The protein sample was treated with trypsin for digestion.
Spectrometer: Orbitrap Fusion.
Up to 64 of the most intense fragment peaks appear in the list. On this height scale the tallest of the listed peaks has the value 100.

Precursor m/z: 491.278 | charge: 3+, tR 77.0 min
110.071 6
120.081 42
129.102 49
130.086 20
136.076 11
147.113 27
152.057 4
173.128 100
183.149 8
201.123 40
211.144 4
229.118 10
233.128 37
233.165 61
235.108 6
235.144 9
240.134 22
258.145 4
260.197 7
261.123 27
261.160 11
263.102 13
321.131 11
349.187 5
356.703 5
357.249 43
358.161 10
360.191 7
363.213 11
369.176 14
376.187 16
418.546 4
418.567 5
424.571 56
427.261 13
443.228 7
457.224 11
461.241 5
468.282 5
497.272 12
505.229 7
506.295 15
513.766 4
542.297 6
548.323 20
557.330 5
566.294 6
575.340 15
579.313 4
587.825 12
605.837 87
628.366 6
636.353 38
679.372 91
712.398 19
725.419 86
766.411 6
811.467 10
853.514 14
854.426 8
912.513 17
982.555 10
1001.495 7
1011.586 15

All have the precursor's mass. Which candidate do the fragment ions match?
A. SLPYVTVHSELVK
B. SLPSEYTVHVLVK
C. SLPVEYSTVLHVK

Choice A (SLPYVTVHSELVK).

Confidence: 99%
Annotation: y1 +K 147.113, y5 575.340, y6 +H 712.398, y6^2+ 356.703, y7 +V 811.467, y8 +T 912.513, y9 +V 1011.586, y9^2+ 506.295, y10^2+ +Y 587.825, y11^2+ +P 636.353, y11^3+ 424.571, b2 +SL 201.123, b4 +PY 461.241, y1-H2O 129.102, y1-NH3 130.086, y5-H2O 557.330, y10-NH3^2+ 579.313, b4-H2O 443.228, b5-H2O 542.297, a2 173.128, PYV internal 360.191, immonium H 110.071, immonium Y 136.076
Probable second peptide in the scan: IFDLEKPAAEPLK (3+, m/z 490.94): y2 260.197, b2 261.160, y3 357.249, b3 376.187, y6 628.366, y7 725.419, y8 853.514, y9 982.555